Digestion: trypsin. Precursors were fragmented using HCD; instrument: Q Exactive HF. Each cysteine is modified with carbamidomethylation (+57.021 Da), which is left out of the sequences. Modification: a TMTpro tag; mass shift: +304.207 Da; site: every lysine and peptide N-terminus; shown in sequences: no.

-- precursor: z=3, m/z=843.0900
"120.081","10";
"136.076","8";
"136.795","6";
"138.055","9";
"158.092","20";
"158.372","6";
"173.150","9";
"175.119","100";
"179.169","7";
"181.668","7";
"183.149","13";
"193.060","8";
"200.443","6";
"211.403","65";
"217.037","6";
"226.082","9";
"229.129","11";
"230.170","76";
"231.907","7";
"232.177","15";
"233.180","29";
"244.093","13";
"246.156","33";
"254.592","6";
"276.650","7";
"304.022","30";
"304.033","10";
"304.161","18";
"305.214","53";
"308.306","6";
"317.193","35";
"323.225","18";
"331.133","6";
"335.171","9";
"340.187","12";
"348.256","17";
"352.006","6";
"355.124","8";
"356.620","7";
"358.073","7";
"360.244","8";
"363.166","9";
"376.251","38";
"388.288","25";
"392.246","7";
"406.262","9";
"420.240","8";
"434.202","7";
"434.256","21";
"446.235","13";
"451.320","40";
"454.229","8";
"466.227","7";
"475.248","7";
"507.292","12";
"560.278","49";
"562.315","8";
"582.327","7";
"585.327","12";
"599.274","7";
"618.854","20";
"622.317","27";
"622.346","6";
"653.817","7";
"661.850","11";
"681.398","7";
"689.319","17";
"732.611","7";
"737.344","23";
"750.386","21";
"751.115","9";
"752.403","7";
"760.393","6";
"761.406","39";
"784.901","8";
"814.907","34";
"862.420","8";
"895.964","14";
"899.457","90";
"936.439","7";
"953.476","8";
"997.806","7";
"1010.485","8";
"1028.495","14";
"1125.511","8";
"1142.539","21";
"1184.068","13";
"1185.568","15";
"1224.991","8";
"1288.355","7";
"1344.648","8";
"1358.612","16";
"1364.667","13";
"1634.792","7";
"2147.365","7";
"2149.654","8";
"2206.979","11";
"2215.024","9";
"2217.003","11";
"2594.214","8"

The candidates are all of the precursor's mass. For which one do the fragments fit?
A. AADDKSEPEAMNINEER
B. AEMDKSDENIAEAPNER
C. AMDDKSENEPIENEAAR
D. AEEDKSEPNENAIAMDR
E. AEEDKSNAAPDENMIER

Choose C, AMDDKSENEPIENEAAR.

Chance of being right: 0.99
Interpreted peaks: {"y1": 175.119, "y8": 899.457, "whole tag": 305.214, "y5": 560.278, "b1": 376.251, "y3": 317.193, "b9(2+)": 814.907, "y2": 246.156, "b3": 622.317, "b4": 737.344, "y10": 1142.539, "b8(2+)": 750.386, "y1-NH3": 158.092, "a1": 348.256, "y6": 689.319, "y12": 1358.612, "y9": 1028.495, "y13(2+)": 895.964, "y4": 446.235, "int(EPI)": 340.187, "b2": 507.292, "b5(2+)": 585.327, "y2-NH3": 229.129, "y14(2+)": 953.476, "int(NEPI)": 454.229, "y10-NH3": 1125.511, "y9-H2O": 1010.485}